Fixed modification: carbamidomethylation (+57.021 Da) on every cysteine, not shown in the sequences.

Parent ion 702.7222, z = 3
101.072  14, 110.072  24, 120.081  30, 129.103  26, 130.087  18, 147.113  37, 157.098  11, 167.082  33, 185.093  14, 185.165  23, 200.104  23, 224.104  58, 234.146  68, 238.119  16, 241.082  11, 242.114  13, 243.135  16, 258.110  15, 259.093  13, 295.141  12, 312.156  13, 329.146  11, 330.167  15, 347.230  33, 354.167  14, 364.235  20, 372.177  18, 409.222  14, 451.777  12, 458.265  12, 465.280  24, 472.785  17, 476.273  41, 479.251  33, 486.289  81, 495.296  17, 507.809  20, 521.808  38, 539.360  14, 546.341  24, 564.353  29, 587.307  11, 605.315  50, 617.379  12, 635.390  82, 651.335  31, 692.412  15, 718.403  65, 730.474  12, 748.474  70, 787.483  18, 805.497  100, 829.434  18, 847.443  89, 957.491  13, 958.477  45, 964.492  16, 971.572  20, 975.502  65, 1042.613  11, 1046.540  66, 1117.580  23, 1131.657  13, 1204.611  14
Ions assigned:
147.113  y1
234.146  y2
347.230  y3
476.273  y4
605.315  y5
718.403  y6
847.443  y7
975.502  y8
1046.540  y9
1117.580  y10
1204.611  y11
651.335  y12++
364.235  b3
465.280  b4
564.353  b5
635.390  b6
748.474  b7
805.497  b8
451.777  b9++
495.296  b10++
1131.657  b12
129.103  y1-H2O
130.087  y1-NH3
458.265  y4-H2O
587.307  y5-H2O
829.434  y7-H2O
957.491  y8-H2O
958.477  y8-NH3
479.251  y8-H2O++
546.341  b5-H2O
617.379  b6-H2O
787.483  b8-H2O
971.572  b10-H2O
486.289  b10-H2O++
1042.613  b11-H2O
521.808  b11-H2O++
157.098  int(PS-CO)
167.082  int(PS-H2O)
185.093  int(PS)
200.104  int(AQ)
224.104  int(GPS-H2O)
241.082  int(EE-H2O)
242.114  int(GPS)
243.135  int(EL)
258.110  int(QE)
259.093  int(EE)
312.156  int(ELS-H2O)
329.146  int(AQE)
330.167  int(ELS)
354.167  int(ELE-H2O)
372.177  int(ELE)
409.222  int(HTVA)
101.072  imm. Q
110.072  imm. H
Proposed peptide: IIHTVALGPSAAQELEELSK
Estimated confidence: confident
Modifications: none | Theoretical neutral mass: 2105.1368 Da | Error: +3.8 ppm | Protein match: Calcium-activated chloride channel regulator 1 (CLCA1, A8K7I4) | Taxon: Homo sapiens | Observed mass: 2105.145 Da | Order not shown by the fragments: I1-H3

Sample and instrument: The material is from Homo sapiens. Experimental condition: material: colorectal tissue, microdissected cells (FFPE); clinical group: adenoma. The technique used to fragment the peptides was HCD.